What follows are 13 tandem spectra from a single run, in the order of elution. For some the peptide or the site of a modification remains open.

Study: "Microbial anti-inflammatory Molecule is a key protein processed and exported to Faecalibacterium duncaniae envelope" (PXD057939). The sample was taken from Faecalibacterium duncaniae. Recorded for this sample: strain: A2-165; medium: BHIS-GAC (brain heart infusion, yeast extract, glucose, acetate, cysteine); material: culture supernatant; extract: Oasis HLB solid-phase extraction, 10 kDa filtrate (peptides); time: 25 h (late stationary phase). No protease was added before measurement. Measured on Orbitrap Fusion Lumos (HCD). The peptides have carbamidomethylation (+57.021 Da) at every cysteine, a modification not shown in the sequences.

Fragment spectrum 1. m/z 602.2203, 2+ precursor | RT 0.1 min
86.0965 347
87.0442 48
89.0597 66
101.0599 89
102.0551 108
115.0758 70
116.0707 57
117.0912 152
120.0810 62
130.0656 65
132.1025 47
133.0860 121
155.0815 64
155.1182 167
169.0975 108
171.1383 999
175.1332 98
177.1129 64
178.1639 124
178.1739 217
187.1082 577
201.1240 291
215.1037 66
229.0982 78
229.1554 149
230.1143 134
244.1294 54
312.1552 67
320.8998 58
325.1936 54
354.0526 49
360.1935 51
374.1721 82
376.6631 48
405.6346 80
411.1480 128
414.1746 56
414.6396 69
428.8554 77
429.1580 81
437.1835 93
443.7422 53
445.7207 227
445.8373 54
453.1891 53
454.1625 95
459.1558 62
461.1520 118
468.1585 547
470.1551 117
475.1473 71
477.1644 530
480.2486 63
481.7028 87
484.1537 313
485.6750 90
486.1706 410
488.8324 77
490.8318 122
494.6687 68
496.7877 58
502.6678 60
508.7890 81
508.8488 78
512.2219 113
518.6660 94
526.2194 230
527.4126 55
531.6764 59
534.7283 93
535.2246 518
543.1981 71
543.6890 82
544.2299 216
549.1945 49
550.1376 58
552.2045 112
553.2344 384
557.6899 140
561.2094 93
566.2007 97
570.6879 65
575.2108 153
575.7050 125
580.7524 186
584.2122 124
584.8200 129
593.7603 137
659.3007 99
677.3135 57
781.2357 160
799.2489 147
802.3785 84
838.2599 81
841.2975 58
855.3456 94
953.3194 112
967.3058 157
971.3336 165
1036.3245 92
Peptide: not identified

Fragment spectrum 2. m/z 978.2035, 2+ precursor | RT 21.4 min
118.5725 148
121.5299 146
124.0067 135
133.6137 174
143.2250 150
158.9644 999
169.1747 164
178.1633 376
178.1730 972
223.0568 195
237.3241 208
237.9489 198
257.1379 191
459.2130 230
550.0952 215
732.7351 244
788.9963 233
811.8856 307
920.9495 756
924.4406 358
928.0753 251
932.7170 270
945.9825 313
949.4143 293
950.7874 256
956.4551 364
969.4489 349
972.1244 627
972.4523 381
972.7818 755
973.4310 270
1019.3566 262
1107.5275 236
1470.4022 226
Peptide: not identified

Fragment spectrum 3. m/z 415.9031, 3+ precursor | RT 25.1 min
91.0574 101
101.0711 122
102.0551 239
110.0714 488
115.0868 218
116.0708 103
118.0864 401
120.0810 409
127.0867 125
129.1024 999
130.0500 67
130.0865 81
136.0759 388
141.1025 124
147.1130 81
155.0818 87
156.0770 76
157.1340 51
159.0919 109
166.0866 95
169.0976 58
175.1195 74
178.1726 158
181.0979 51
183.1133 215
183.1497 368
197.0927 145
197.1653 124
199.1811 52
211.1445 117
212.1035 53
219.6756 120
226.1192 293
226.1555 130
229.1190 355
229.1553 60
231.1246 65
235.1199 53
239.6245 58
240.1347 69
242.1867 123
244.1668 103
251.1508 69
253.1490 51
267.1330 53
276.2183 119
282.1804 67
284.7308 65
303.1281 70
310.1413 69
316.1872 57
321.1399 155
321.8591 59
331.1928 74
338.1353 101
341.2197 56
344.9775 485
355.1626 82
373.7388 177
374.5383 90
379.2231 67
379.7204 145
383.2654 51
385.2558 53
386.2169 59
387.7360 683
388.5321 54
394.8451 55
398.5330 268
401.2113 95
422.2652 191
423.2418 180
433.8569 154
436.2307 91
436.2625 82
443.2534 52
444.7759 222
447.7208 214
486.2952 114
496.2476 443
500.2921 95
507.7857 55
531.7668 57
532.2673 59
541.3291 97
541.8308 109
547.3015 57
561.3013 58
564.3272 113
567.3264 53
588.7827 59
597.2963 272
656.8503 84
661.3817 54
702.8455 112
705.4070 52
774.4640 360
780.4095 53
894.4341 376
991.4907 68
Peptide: PIKHQGLPQEV (confidence 0.95)
Modified residues: none; Taxon: Bos taurus; Order not shown by the fragments: P1-I2, K3-G6
Explained peaks:
immonium Q: 101.0711
immonium E: 102.0551
immonium H: 110.0714
y1: 118.0864
a2: 183.1497
b2: 211.1445
y2-18: 229.1190
b6(2+): 331.1928
int(PQE): 355.1626
b7-17(2+): 379.2231
b7(2+): 387.7360
int(HQGL): 436.2307
b8(2+): 436.2625
b9(2+): 500.2921
b6: 661.3817
b7: 774.4640

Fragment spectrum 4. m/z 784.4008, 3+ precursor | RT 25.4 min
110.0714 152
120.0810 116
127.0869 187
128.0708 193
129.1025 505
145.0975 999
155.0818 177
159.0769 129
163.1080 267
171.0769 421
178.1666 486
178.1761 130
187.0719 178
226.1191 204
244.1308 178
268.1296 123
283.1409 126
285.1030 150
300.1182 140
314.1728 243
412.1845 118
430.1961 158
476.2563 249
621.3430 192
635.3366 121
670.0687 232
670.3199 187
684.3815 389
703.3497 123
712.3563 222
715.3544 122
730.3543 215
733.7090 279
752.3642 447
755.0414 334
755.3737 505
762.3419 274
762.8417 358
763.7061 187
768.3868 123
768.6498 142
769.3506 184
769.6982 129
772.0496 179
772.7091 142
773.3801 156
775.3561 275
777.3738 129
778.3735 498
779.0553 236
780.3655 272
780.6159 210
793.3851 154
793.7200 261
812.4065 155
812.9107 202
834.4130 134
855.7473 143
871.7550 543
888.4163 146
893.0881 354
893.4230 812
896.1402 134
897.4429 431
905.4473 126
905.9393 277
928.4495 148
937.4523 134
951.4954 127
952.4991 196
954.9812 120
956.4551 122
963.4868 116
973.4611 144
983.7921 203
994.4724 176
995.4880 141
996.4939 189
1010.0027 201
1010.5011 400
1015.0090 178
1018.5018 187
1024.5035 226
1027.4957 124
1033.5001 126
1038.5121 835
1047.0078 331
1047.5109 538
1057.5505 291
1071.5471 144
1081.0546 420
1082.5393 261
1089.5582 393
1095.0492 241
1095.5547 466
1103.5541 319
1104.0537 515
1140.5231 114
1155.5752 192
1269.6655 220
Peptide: not identified

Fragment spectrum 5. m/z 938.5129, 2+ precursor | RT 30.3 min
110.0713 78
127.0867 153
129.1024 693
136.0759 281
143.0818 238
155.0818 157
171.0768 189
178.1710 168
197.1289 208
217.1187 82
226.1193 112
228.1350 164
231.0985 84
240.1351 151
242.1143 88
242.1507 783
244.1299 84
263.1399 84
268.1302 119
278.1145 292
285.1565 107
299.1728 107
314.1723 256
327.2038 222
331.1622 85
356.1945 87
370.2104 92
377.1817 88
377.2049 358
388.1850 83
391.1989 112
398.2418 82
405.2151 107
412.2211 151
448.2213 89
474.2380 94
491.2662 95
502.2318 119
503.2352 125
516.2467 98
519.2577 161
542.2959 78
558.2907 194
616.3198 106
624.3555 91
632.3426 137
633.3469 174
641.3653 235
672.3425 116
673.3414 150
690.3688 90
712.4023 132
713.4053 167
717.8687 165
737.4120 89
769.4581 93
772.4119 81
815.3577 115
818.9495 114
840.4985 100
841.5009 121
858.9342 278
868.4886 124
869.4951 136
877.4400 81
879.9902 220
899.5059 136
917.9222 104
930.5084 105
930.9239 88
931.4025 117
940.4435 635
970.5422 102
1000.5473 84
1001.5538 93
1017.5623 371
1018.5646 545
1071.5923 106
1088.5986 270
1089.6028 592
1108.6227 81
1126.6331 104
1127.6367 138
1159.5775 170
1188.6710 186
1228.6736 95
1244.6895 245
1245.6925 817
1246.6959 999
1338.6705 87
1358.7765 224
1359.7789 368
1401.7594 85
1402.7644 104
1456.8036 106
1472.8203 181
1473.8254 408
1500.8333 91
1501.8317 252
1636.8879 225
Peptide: AAVYNLGVAPTKNTVKET (confidence 0.90)
Modified residues: none; Taxon: Faecalibacterium duncaniae; Order not shown by the fragments: G7-V8, P10-V15, K16-T18
Explained peaks:
immonium Y: 136.0759
b2: 143.0818
y2-18: 231.0985
b3: 242.1507
y3: 377.2049
b4: 405.2151
a5: 491.2662
b5-17: 502.2318
b5: 519.2577
b6: 632.3426
b7-17: 672.3425
y9: 1017.5623
y10: 1088.5986
y12: 1244.6895

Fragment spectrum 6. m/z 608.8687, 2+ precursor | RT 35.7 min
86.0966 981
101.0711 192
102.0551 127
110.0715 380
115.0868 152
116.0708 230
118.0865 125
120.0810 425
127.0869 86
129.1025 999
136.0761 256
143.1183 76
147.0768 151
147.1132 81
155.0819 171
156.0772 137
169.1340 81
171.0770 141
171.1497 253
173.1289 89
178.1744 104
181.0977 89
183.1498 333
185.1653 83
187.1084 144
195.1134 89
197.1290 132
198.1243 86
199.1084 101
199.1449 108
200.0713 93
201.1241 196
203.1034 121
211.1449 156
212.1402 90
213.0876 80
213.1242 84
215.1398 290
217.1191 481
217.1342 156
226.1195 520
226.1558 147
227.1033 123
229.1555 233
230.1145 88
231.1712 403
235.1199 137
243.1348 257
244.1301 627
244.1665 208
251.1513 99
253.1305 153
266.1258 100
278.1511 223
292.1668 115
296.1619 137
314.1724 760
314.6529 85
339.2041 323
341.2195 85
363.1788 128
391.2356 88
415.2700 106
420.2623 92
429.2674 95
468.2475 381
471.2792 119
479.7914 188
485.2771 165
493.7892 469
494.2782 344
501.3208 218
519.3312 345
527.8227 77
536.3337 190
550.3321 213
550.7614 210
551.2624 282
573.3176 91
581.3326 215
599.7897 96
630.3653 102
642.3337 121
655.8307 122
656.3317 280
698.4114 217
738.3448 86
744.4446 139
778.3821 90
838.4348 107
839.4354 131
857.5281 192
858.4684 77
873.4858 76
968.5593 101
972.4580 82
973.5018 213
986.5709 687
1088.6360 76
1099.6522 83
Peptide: KYKVPQLEIV (confidence 0.99)
Modified residues: none; Taxon: Bos taurus; Order not shown by the fragments: P5-Q6
Explained peaks:
immonium L/I: 86.0966
immonium Q: 101.0711
immonium E: 102.0551
y1: 118.0865
immonium Y: 136.0761
y2: 231.1712
b2: 292.1668
int(PQL): 339.2041
int(YKV): 391.2356
b3: 420.2623
b7(2+): 429.2674
int(PQLE): 468.2475
b8-17(2+): 485.2771
b8(2+): 493.7892
b4-18: 501.3208
b4: 519.3312
b9(2+): 550.3321
int(PQLEI): 581.3326
y6: 698.4114
b6: 744.4446
b7: 857.5281
b8-18: 968.5593
b8: 986.5709
y9: 1088.6360
b9: 1099.6522

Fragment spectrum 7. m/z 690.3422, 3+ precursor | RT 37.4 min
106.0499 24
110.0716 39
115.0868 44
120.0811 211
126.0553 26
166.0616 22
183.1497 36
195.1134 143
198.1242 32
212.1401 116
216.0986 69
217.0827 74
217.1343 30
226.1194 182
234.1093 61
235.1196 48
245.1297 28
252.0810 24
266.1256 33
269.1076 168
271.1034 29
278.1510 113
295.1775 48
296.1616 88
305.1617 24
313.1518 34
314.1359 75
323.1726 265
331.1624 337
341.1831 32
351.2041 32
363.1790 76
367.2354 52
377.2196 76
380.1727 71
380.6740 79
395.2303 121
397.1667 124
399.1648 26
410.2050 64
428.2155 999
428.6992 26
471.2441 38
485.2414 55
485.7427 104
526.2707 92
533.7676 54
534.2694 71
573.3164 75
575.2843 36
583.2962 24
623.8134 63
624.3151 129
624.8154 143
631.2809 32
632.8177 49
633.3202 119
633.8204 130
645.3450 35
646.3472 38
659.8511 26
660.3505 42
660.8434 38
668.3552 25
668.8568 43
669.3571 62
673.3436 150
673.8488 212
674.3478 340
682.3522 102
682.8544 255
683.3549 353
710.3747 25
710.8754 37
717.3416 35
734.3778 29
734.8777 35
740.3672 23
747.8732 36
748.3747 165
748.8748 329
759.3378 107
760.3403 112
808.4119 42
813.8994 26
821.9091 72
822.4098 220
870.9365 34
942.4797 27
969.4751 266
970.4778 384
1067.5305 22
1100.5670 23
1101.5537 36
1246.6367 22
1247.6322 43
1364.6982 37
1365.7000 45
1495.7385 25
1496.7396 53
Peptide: MHQPHQPLPPTVMFPPQS (confidence 0.99)
Modified residues: none; Taxon: Bos taurus; Order not shown by the fragments: M1-H2, P4-H5, P10-T11
Explained peaks:
y1: 106.0499
immonium H: 110.0716
immonium F: 120.0811
y2-18: 216.0986
y2-17: 217.0827
y2: 234.1093
b2: 269.1076
int(PPT-18): 278.1510
int(PPT): 296.1616
y3-18: 313.1518
y3-17: 314.1359
int(PPQ): 323.1726
y3: 331.1624
int(HQP): 363.1790
b6(2+): 380.1727
int(PPTV): 395.2303
b3: 397.1667
y4-18: 410.2050
y4: 428.2155
b7(2+): 428.6992
b8(2+): 485.2414
int(PPTVM): 526.2707
b9(2+): 533.7676
b9(2+) isotope: 534.2694
int(PHQPL): 573.3164
y5: 575.2843
b11-18(2+): 623.8134
b5: 631.2809
b11(2+): 632.8177
b12-18(2+): 673.3436
b12-18(2+) isotope: 673.8488
b12-18(2+) 2nd isotope: 674.3478
b12(2+): 682.3522
b13(2+): 747.8732
b6: 759.3378
b8: 969.4751

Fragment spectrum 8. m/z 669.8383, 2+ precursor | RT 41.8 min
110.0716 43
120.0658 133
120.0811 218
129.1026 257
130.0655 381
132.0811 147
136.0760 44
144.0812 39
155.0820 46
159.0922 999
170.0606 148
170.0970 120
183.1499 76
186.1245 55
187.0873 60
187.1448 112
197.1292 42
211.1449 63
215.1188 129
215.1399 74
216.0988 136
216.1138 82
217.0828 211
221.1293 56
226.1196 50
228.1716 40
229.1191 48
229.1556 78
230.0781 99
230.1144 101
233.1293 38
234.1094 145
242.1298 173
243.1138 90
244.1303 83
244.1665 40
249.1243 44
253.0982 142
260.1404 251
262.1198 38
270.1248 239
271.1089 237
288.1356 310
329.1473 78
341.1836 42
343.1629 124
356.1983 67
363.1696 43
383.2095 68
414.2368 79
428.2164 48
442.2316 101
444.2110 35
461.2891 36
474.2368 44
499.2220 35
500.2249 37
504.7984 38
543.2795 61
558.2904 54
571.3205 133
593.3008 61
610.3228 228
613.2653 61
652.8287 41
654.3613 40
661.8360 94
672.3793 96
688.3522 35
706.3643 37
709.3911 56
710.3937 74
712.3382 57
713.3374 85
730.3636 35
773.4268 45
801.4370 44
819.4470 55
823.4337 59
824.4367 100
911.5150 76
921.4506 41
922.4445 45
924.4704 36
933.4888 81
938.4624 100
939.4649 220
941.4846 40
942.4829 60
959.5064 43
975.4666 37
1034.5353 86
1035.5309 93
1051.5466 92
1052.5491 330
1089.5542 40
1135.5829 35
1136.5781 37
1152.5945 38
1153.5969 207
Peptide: WTLDNVKTFNT (confidence 0.99)
Modified residues: none; Taxon: Faecalibacterium duncaniae; Order not shown by the fragments: K7-F9
Explained peaks:
y1: 120.0658
immonium F: 120.0811
immonium W: 159.0922
y2-18: 216.0988
y2-17: 217.0828
y2: 234.1094
a2: 260.1404
b2-18: 270.1248
b2: 288.1356
int(DNV): 329.1473
int(LDN): 343.1629
y3-18: 363.1696
b3-18: 383.2095
int(LDNV): 442.2316
int(TLDN): 444.2110
y5-17: 593.3008
y5: 610.3228
b5-17: 613.2653
y6: 709.3911
b6-17: 712.3382
y7: 823.4337
y8: 938.4624
b8-17: 941.4846
y9: 1051.5466
y10: 1152.5945

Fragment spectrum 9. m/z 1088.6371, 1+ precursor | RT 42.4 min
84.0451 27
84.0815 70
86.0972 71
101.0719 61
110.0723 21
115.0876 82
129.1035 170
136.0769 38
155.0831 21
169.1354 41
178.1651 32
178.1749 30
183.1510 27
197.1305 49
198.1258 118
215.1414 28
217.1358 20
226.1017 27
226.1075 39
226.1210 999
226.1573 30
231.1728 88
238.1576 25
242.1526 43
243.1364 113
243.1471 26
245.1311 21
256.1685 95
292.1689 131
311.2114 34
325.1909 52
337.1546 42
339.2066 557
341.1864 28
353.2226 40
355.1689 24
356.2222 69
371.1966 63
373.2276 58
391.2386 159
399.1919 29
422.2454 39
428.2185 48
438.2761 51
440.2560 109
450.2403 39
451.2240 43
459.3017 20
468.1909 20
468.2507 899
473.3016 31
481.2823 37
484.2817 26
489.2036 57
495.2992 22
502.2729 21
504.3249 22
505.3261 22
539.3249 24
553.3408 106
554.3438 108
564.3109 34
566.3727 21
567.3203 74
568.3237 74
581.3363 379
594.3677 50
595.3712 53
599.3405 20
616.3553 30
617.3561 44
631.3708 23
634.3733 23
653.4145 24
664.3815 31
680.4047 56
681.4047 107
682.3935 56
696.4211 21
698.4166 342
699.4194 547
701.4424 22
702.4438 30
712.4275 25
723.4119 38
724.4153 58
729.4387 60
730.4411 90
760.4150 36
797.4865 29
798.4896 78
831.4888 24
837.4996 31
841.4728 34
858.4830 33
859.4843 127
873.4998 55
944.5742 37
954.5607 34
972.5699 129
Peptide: YKVPQLEIV (confidence 0.90)
Modified residues: none; Taxon: Bos taurus; Order not shown by the fragments: Y1-K2, P4-Q5, I8-V9
Explained peaks:
immonium E-18: 84.0451
immonium K-17: 84.0815
immonium L/I: 86.0972
immonium Q: 101.0719
immonium Y: 136.0769
y2: 231.1728
b2: 292.1689
b3: 391.2386
y4: 473.3016
b5: 616.3553
y6-18: 680.4047
y6: 698.4166
a6: 701.4424
b6: 729.4387
y7: 797.4865
b7: 858.4830

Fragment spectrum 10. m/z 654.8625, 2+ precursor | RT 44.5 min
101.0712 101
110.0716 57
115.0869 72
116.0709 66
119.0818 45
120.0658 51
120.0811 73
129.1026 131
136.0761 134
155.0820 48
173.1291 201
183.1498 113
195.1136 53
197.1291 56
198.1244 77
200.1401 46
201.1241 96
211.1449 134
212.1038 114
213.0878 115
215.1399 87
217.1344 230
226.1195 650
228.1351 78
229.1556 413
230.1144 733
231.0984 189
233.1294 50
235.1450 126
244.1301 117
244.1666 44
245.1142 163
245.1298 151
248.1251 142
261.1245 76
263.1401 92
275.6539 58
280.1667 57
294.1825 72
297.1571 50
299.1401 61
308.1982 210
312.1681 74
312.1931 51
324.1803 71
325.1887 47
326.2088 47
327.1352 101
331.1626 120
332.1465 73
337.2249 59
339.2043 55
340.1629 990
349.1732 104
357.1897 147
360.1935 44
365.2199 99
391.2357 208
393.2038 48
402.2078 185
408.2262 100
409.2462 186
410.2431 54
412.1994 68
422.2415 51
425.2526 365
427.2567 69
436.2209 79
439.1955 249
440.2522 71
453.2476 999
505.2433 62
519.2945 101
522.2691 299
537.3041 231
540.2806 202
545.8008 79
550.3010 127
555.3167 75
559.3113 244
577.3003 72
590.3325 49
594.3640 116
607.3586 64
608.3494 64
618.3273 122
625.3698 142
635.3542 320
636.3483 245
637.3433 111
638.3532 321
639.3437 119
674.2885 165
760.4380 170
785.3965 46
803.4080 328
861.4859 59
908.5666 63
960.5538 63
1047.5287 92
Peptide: SLPQNIPPLTQT (confidence 0.98)
Modified residues: none; Taxon: Bos taurus; Order not shown by the fragments: S1-L2, P3-N5, I6-P7, P8-L9
Explained peaks:
immonium Q: 101.0712
y1: 120.0658
a2: 173.1291
b2: 201.1241
y2-18: 230.1144
y2-17: 231.0984
y2: 248.1251
b3-18: 280.1667
int(PLT-18): 294.1825
int(IPP): 308.1982
int(PLT): 312.1931
int(NIP): 325.1887
y3-18: 331.1626
y3-17: 332.1465
int(LPQ): 339.2043
int(PQN): 340.1629
y3: 349.1732
b4-18: 408.2262
int(PPLT): 409.2462
int(NIPP): 422.2415
int(PLTQ): 440.2522
int(LPQN): 453.2476
b5-18: 522.2691
int(PPLTQ): 537.3041
b5: 540.2806
int(PQNIP): 550.3010
y5: 559.3113
b6-18: 635.3542
y6-18: 638.3532
y6-17: 639.3437
b9: 960.5538

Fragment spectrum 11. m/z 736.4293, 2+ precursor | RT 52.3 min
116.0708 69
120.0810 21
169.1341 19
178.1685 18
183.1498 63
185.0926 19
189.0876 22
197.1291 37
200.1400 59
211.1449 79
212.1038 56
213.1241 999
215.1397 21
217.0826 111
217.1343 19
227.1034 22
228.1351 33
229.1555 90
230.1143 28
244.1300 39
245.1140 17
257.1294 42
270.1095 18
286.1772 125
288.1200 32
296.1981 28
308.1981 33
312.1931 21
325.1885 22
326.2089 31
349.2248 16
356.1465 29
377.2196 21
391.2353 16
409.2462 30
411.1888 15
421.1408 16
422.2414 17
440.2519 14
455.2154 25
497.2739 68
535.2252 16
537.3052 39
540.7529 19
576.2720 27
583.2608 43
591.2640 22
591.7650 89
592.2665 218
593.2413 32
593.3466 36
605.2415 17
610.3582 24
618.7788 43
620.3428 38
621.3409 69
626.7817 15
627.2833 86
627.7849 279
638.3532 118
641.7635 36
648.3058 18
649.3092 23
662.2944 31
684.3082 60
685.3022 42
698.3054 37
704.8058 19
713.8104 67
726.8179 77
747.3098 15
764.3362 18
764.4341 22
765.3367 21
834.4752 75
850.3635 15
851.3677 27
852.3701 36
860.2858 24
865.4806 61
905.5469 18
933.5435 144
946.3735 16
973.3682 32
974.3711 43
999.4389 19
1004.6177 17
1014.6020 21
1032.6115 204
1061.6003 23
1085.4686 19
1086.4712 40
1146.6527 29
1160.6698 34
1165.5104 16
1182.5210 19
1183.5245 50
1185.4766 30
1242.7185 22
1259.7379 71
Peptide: NIPPLTQTPVVVPP (confidence 0.99)
Modified residues: none; Taxon: Bos taurus; Order not shown by the fragments: N1-I2, L5-Q7, P9-V10
Explained peaks:
y1: 116.0708
a2: 200.1400
y2: 213.1241
b2: 228.1351
int(PVV): 296.1981
int(IPP): 308.1981
y3: 312.1931
b3: 325.1885
int(PPLT): 409.2462
b4: 422.2414
int(PLTQ): 440.2519
int(PPLTQ): 537.3052
int(PPLTQT): 638.3532
b7: 764.4341
b8: 865.4806
y10-18: 1032.6115
b10: 1061.6003
b11: 1160.6698
b12-17: 1242.7185
b12: 1259.7379

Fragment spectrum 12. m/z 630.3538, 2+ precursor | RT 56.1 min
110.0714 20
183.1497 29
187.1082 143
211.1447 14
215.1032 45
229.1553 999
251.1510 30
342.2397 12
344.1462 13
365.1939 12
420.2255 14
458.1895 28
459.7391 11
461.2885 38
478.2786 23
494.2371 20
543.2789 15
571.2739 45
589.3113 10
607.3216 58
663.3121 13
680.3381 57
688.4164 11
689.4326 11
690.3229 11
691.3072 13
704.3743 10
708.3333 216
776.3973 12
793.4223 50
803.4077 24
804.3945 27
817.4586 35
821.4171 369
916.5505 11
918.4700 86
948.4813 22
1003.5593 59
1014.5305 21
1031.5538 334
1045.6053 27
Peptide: DVENLHLPLPL (confidence 0.99)
Modified residues: none; Taxon: Bos taurus; Order not shown by the fragments: D1-V2, P10-L11
Explained peaks:
immonium H: 110.0714
a2: 187.1082
y2-18: 211.1447
b2: 215.1032
y2: 229.1553
int(LH): 251.1510
y3: 342.2397
b3: 344.1462
int(NLH): 365.1939
b4: 458.1895
b8(2+): 459.7391
int(LHLP): 461.2885
int(NLHL): 478.2786
int(ENLH): 494.2371
a5: 543.2789
b5: 571.2739
a6: 680.3381
y6: 689.4326
b6-18: 690.3229
b6-17: 691.3072
b6: 708.3333
a7: 793.4223
b7-18: 803.4077
b7-17: 804.3945
b7: 821.4171
b8: 918.4700
a9: 1003.5593
b9-17: 1014.5305
b9: 1031.5538
y9: 1045.6053

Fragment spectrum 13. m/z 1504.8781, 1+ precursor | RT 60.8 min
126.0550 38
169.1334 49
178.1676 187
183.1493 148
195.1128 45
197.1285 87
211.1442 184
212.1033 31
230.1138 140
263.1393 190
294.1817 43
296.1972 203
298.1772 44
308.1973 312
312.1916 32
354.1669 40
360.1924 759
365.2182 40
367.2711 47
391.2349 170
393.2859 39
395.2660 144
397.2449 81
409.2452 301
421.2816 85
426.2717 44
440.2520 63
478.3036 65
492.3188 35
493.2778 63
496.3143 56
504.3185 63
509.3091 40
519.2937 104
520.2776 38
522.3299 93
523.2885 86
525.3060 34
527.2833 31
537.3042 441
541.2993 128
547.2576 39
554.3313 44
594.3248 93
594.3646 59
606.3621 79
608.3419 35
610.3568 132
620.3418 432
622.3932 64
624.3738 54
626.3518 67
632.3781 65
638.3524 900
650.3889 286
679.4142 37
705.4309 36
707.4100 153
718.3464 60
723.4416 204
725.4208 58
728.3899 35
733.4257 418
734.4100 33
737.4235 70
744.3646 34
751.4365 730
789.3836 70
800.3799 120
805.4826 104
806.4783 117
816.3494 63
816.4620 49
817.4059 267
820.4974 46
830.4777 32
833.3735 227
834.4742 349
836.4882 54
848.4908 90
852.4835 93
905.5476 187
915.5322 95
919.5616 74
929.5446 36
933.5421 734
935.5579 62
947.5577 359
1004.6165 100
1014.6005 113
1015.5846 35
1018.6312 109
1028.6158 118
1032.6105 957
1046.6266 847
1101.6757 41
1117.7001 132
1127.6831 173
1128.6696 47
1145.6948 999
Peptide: IPPLTQTPVVVPPF (confidence 0.99)
Modified residues: none; Taxon: Bos taurus; Order not shown by the fragments: I1-P2, P13-F14
Explained peaks:
a2: 183.1493
b2: 211.1442
y2: 263.1393
int(VPP): 294.1817
int(PVV): 296.1972
int(TPV): 298.1772
b3: 308.1973
int(PLT): 312.1916
y3: 360.1924
a4: 393.2859
int(PVVV): 395.2660
int(TPVV): 397.2449
int(PPLT): 409.2452
b4: 421.2816
int(PLTQ): 440.2520
int(PVVVP): 492.3188
b5: 522.3299
int(PPLTQ): 537.3042
int(PLTQT): 541.2993
a6: 622.3932
int(PPLTQT): 638.3524
b6: 650.3889
a7: 723.4416
b7-18: 733.4257
b7-17: 734.4100
b7: 751.4365
a8: 820.4974
b8-18: 830.4777
b8: 848.4908
a9: 919.5616
b9-18: 929.5446
b9: 947.5577
a10: 1018.6312
b10-18: 1028.6158
b10: 1046.6266
a11: 1117.7001
b11-18: 1127.6831
b11-17: 1128.6696
b11: 1145.6948